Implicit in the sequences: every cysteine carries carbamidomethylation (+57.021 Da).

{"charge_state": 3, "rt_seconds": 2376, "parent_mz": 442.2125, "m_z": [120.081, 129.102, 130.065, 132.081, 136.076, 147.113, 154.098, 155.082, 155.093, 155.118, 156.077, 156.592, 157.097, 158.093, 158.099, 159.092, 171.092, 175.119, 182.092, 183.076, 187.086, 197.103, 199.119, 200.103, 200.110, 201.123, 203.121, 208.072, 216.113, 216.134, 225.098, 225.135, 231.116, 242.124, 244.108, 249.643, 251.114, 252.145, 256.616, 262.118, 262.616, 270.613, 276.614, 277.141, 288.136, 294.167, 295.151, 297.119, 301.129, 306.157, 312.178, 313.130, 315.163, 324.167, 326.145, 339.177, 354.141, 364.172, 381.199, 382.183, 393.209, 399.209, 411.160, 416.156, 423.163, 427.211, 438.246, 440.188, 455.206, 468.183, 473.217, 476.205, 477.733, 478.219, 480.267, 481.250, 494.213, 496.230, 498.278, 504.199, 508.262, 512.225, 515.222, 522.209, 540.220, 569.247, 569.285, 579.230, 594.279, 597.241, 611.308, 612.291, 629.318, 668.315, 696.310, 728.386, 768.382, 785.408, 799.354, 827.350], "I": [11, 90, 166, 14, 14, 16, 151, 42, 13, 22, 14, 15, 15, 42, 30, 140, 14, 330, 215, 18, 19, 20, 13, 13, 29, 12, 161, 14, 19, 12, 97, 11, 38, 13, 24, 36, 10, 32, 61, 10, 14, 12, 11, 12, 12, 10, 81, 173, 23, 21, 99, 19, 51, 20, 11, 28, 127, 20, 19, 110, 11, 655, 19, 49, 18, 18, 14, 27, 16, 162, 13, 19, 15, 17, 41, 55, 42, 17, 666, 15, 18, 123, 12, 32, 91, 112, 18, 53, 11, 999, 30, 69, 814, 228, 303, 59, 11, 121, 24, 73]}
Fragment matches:
internal-GV-CO	129.102
a(2)	155.082
y(2)++	156.592
internal-GV	157.097
y(1)-NH3	158.093
immonium W	159.092
y(1)	175.119
b(2)	183.076
internal-SH-CO	197.103
y(3)++	200.110
internal-VM-CO	203.121
internal-GW-CO	216.113
internal-SH	225.098
internal-VM	231.116
internal-GW	244.108
y(4)++	249.643
internal-GVM	288.136
y(2)-H2O	294.167
y(2)-NH3	295.151
b(3)	297.119
internal-GWG	301.129
y(5)-H2O++	306.157
y(2)	312.178
y(5)++	315.163
internal-VSH	324.167
a(4)	326.145
b(4)	354.141
y(3)-H2O	381.199
y(3)-NH3	382.183
y(7)++	393.209
y(3)	399.209
internal-MVSH	455.206
y(8)-NH3++	477.733
y(4)-H2O	480.267
y(4)-NH3	481.250
y(4)	498.278
a(5)	512.225
b(5)-H2O	522.209
b(5)	540.220
a(6)	569.247
b(6)-H2O	579.230
b(6)	597.241
y(5)-H2O	611.308
y(5)-NH3	612.291
y(5)	629.318
a(7)	668.315
b(7)	696.310
y(6)	728.386
y(7)-NH3	768.382
y(7)	785.408
a(8)	799.354
b(8)	827.350
Proposed peptide: (-17.03)-QANGWGVMVSHR, very high, 99%
Mods: cyclisation to pyroglutamate on the N-terminus | Molecular formula: C57H85N19O16S | Calculated monoisotopic mass: 1323.6142 Da | Precursor error: +1.1 ppm | Matched intensity: 81% | Bonds covered: 10 of 11 | Species: Homo sapiens

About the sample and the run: The sample derives from Homo sapiens. Experimental condition: clinical group: histologically normal; time: adult; material: CD4+ T cells; extract: basic reversed-phase peptide fractionation; method: basic reversed-phase fractionation, LTQ Orbitrap Elite; fraction: 07. The technique used to fragment the peptides was HCD.